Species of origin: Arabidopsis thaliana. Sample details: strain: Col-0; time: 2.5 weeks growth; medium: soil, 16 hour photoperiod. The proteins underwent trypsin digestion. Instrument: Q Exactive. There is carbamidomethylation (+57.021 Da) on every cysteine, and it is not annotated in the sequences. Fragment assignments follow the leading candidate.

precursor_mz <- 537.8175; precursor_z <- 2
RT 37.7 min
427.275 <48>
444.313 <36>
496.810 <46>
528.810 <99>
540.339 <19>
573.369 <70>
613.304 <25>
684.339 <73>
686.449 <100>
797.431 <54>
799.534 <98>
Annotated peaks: 444.31: y4; 528.81: p-H2O^2; 573.37: y5; 613.30: b5-H2O; 684.34: b6-H2O; 686.45: y6; 797.43: b7-H2O; 799.53: y7
Putative IDs:
1. QM[+15.9949]ILEAILK - 99%
Modified residues: oxidation on M2
Molecular formula: C48H87N11O14S
Monoisotopic mass: 1073.6155 Da
Share of listed intensity explained: 83%
Bonds covered: 4 of 8
Order not shown by the fragments: Q1-M2, A6-K9